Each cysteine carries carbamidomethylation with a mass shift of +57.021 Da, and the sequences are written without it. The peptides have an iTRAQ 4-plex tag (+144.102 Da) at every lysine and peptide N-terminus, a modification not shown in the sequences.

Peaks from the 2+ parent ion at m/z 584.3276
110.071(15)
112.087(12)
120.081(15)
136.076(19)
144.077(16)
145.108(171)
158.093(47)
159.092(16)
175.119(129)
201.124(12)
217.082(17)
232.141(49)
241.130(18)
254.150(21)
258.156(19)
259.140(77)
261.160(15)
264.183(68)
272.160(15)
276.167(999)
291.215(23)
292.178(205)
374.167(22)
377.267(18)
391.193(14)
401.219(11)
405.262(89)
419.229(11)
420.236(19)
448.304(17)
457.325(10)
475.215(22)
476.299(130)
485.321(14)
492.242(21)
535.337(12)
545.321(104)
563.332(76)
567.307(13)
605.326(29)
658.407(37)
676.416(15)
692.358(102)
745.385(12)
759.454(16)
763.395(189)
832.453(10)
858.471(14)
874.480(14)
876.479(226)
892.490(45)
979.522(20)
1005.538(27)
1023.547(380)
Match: FLASLTDTR
How sure: almost certain
Modified residues: only the fixed ones; Formula: C49[13C]3H86N13[15N]O16; Mass error: -0.9 ppm; Intensity explained: 82%; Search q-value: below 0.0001; Protein's organism: Mus musculus
Matched peaks:
112.087 imm(R-NH3)
120.081 imm(F)
145.108 tag ion
158.093 y1-NH3
175.119 y1
201.124 internal-SL
217.082 internal-TD
254.150 internal-LAS-H2O
258.156 y2-H2O
259.140 y2-NH3
264.183 a1
272.160 internal-LAS
276.167 y2
292.178 b1
374.167 y3-NH3
377.267 a2
391.193 y3
405.262 b2
448.304 a3
475.215 y4-NH3
476.299 b3
492.242 y4
535.337 a4
545.321 b4-H2O
563.332 b4
605.326 y5
658.407 b5-H2O
676.416 b5
692.358 y6
745.385 y7-H2O
759.454 b6-H2O
763.395 y7
858.471 y8-H2O
874.480 b7-H2O
876.479 y8
892.490 b7

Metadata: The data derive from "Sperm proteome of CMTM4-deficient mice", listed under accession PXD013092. Derived from Mus musculus. Conditions of this sample: material: sperm; itraq mix: Cmtm4 knockout and wild type. Proteolysis: trypsin. MS instrument: Q Exactive.